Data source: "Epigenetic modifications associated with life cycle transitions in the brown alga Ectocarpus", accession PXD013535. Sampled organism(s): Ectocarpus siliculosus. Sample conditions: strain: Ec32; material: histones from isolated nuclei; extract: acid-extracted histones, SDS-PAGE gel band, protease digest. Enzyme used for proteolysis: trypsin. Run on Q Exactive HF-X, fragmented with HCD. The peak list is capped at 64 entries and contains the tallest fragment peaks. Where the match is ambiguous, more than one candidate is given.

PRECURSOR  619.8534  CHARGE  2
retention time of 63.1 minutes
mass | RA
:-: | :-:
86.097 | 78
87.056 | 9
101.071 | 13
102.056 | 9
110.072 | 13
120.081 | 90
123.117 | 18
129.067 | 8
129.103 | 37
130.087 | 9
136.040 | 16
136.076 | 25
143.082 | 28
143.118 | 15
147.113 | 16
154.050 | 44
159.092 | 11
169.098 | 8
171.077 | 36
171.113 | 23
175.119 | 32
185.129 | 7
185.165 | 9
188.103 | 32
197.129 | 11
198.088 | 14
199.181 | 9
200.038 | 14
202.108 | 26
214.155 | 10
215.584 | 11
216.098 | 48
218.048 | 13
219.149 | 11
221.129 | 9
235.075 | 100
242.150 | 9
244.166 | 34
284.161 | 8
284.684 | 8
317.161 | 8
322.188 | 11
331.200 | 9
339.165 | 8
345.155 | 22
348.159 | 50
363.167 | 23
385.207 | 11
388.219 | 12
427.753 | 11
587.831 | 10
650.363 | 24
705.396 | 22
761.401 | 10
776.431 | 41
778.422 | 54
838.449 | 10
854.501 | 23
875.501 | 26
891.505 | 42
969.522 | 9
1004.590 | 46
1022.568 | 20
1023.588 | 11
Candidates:
- LGVDPAILSEPK	fairly high
Error: +0.4 ppm | Intensity explained: 19% | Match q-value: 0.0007 | Protein: Uncharacterized protein (Esi_0062_0007, D8LR21) | Neutral mass: 1237.692 Da
Identified fragments:
86.097 → immonium L/I
102.056 → immonium E
129.103 → y1-H2O
130.087 → y1-NH3
143.118 → a2
147.113 → y1
171.113 → b2
244.166 → y2
385.207 → b4
427.753 → y8++
854.501 → y8
969.522 → y9